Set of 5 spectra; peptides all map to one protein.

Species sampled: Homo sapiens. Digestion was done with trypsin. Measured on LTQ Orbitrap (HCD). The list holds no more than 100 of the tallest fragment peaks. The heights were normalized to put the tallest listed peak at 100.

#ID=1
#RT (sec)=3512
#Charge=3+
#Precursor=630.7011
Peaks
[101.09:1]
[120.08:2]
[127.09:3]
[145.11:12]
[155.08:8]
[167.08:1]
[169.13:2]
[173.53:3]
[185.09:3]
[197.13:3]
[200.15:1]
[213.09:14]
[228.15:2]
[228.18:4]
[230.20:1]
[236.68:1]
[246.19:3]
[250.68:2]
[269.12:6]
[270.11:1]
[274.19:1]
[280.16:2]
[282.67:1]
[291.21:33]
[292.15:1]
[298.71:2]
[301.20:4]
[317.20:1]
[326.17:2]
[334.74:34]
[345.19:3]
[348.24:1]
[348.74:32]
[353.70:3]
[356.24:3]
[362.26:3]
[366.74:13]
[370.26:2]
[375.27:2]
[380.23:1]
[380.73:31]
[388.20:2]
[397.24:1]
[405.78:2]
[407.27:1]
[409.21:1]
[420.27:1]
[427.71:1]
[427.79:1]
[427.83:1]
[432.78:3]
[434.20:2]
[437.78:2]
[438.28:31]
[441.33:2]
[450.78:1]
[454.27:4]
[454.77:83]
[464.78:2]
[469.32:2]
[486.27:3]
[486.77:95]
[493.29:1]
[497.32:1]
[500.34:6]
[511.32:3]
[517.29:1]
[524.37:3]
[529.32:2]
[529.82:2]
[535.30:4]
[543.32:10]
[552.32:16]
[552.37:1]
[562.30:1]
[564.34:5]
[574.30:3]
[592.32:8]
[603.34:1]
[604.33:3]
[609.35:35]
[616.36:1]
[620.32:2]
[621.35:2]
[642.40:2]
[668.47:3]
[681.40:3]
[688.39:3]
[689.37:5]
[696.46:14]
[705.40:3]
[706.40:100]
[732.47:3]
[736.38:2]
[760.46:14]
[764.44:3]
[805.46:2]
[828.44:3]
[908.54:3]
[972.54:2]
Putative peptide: [+144.1021]-M[+15.9949]K[+144.1021]PVPDLVPGNFK[+144.1021] (confidence 0.99)
Peak assignments:
- imm(F), 120.08
- internal PG-CO, 127.09
- intact tag, 145.11
- internal PG, 155.08
- internal PV-CO, 169.13
- internal PD-CO, 185.09
- internal PV, 197.13
- internal PD, 213.09
- internal PGN, 269.12
- y1-NH3, 274.19
- b2 2+, 282.67
- y1, 291.21
- b1, 292.15
- internal PDL, 326.17
- y5-NH3 2+, 345.19
- y5 2+, 353.70
- internal K[+144.1021]P, 370.26
- b4 2+, 380.73
- internal PVPD, 409.21
- y2-H2O, 420.27
- y2, 438.28
- internal K[+144.1021]PV, 469.32
- b6 2+, 486.77
- b2-CH4SO, 500.34
- y8 2+, 517.29
- y3-NH3, 535.30
- b7 2+, 543.32
- y3, 552.32
- b2, 564.34
- y4-NH3, 592.32
- y4, 609.35
- y5-NH3, 689.37
- b4-CH4SO, 696.46
- y5, 706.40
- a4, 732.47
- b4, 760.46
- y6, 805.46
- b6-CH4SO, 908.54
- b6, 972.54

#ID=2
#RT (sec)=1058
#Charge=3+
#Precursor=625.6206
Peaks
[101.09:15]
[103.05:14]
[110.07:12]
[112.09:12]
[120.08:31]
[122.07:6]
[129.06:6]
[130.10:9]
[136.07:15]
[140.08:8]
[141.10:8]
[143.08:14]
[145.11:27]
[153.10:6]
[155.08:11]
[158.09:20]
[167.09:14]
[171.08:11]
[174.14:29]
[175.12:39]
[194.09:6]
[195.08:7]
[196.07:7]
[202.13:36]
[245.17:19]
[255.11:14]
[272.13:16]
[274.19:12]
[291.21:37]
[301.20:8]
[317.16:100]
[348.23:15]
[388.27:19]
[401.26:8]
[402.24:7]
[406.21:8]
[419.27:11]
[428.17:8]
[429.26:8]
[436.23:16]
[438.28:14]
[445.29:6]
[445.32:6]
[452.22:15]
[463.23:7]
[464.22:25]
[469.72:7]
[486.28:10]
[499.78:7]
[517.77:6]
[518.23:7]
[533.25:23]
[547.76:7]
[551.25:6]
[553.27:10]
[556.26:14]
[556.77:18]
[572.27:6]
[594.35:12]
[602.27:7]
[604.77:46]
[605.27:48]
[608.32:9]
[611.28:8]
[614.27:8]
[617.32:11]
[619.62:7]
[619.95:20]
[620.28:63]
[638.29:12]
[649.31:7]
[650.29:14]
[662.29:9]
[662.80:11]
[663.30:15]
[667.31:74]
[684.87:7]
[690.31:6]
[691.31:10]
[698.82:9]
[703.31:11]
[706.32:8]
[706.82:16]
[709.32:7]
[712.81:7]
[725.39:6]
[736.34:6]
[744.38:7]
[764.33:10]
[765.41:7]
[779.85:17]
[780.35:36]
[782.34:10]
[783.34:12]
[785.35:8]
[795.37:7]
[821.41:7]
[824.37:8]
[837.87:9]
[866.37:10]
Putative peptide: [+144.1021]-GDFSSANNRDNTYNR (confidence 0.99)
Peak assignments:
- imm(R-NH3), 112.09
- imm(F), 120.08
- imm(Y), 136.07
- intact tag, 145.11
- y1-NH3, 158.09
- a1, 174.14
- y1, 175.12
- b1, 202.13
- y2-NH3, 272.13
- b2, 317.16
- a3, 436.23
- y3, 452.22
- b3, 464.22
- y7 2+, 469.72
- y8-NH3 2+, 518.23
- b4-H2O, 533.25
- b4, 551.25
- y4, 553.27
- b10 2+, 604.77
- b10 2+ isotope, 605.27
- p-H2O 3+, 619.62
- p-NH3 3+, 619.95
- b5-H2O, 620.28
- b5, 638.29
- y5-H2O, 649.31
- y5-NH3, 650.29
- y11 2+, 662.80
- y11 2+ isotope, 663.30
- y5, 667.31
- b6-H2O, 691.31
- b12-H2O 2+, 703.31
- y12 2+, 706.32
- b6, 709.32
- y6-H2O, 764.33
- y13 2+, 779.85
- y6, 782.34

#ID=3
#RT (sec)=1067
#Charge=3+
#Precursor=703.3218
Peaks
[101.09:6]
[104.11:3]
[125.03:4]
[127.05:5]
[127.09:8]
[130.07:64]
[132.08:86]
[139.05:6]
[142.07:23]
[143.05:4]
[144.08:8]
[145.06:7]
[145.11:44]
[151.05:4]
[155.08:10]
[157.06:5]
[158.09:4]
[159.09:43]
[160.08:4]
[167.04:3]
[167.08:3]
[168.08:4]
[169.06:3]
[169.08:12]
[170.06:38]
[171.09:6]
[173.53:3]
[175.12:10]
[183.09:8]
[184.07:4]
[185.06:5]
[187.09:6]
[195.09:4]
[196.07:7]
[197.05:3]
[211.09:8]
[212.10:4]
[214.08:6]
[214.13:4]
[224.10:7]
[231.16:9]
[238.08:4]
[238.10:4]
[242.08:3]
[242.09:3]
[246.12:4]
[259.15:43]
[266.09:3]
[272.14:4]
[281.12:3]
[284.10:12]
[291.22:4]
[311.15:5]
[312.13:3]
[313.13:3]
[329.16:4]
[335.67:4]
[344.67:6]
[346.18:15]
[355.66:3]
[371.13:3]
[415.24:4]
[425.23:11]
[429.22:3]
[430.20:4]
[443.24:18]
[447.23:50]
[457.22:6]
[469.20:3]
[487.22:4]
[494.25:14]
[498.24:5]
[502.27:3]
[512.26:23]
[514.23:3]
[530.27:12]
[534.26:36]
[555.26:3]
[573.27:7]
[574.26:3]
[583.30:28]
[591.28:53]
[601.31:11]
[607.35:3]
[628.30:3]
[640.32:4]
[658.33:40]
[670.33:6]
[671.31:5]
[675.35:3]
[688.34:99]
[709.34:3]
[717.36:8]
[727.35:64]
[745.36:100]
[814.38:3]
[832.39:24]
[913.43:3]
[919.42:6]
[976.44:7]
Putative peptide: [+144.1021]-NPSSAGSWNSGSSGPGSTGNR (confidence 0.95)
Peak assignments:
- internal GS-H2O, 127.05
- internal GP-CO, 127.09
- internal GS, 145.06
- intact tag, 145.11
- internal GP, 155.08
- y1-NH3, 158.09
- imm(W), 159.09
- y1, 175.12
- internal GPG, 212.10
- a1, 231.16
- b1, 259.15
- y2-NH3, 272.14
- y3-NH3, 329.16
- y7-H2O 2+, 335.67
- y7 2+, 344.67
- y3, 346.18
- a3, 415.24
- b3-H2O, 425.23
- y4-H2O, 429.22
- y4-NH3, 430.20
- b3, 443.24
- y4, 447.23
- internal PSSAGS, 487.22
- a4, 502.27
- b4-H2O, 512.26
- b4, 530.27
- y5, 534.26
- y6-H2O, 573.27
- y6-NH3, 574.26
- b5-H2O, 583.30
- y6, 591.28
- b5, 601.31
- b6-H2O, 640.32
- b6, 658.33
- y7-H2O, 670.33
- y7-NH3, 671.31
- y7, 688.34
- a7, 717.36
- b7-H2O, 727.35
- b7, 745.36
- y9-H2O, 814.38
- y9, 832.39
- b8-H2O, 913.43
- y10, 919.42
- y11, 976.44

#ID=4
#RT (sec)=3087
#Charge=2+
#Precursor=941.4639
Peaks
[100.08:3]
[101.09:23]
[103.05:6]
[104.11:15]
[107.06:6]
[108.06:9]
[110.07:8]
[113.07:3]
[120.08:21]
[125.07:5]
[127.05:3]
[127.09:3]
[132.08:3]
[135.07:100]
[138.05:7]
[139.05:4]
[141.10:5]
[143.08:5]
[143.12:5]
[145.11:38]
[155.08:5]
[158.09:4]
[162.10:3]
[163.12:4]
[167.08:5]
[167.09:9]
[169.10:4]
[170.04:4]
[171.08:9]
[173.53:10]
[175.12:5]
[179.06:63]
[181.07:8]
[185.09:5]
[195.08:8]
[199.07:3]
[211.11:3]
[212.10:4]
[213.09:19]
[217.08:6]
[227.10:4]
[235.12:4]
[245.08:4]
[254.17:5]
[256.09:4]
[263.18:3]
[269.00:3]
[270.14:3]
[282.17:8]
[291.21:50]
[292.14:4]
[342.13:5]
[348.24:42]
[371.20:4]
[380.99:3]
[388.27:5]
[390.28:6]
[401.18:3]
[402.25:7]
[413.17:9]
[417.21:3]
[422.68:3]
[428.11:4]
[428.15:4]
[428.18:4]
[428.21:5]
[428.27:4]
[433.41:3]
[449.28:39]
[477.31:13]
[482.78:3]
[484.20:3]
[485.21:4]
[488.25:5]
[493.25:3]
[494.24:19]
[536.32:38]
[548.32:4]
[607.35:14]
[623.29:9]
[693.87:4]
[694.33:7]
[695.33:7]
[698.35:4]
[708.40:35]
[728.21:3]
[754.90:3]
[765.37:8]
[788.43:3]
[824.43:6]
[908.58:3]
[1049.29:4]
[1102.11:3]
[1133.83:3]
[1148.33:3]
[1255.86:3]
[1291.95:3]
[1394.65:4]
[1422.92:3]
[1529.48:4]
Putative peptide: [+144.1021]-HPDEAAFFDTASTGK[+144.1021] (confidence 0.99)
Peak assignments:
- imm(H), 110.07
- imm(F), 120.08
- intact tag, 145.11
- a1, 254.17
- b1, 282.17
- y1, 291.21
- internal PDE, 342.13
- y2, 348.24
- internal PDEA, 413.17
- y3, 449.28
- internal PDEAA, 484.20
- b3, 494.24
- y4, 536.32
- y5, 607.35
- b4, 623.29
- b5, 694.33
- y6, 708.40
- b6, 765.37

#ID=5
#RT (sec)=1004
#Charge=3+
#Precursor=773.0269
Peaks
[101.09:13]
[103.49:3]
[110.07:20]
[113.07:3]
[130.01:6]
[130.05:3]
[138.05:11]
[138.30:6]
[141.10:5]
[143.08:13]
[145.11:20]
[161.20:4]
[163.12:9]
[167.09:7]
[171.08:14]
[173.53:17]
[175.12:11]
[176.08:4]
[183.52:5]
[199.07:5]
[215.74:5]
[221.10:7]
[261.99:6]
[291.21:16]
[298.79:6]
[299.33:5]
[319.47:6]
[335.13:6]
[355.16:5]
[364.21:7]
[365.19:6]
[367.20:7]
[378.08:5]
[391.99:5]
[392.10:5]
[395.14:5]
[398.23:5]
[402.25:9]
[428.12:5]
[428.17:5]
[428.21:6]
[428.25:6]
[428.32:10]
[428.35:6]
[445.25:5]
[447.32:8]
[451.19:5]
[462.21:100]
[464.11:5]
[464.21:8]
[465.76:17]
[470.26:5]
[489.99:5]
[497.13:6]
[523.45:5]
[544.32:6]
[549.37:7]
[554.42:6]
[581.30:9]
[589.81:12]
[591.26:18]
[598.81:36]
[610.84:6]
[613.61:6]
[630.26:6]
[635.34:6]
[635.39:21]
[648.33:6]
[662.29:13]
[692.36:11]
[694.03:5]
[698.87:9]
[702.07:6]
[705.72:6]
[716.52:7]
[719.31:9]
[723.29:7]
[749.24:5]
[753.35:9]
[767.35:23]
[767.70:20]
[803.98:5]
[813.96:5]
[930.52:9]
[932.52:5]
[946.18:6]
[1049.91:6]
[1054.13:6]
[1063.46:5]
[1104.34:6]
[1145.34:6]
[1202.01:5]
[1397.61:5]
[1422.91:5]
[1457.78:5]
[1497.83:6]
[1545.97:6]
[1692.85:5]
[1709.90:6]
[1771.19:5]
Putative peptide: [+144.1021]-MADEAGSEADHEGTHSTK[+144.1021]R (confidence 0.99)
Peak assignments:
- imm(H), 110.07
- intact tag, 145.11
- y1, 175.12
- y6-H2O 2+, 428.25
- y2, 447.32
- b3, 462.21
- y7 2+, 465.76
- y9-H2O 2+, 589.81
- b4, 591.26
- y9 2+, 598.81
- y4, 635.39
- b5, 662.29
- b6, 719.31
- p-NH3 3+, 767.35
- y7, 930.52
- b18-NH3 2+, 1063.46

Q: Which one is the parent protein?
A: Fibrinogen alpha chain (FGA, P02671).

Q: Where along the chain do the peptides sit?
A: GDFSSANNRDNTYNR (115-129), MKPVPDLVPGNFK (226-238), NPSSAGSWNSGSSGPGSTGNR (288-308), HPDEAAFFDTASTGK (513-527), MADEAGSEADHEGTHSTKR (603-621).

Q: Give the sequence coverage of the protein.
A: The peptides include 83 of the 866 residues of the protein (10%).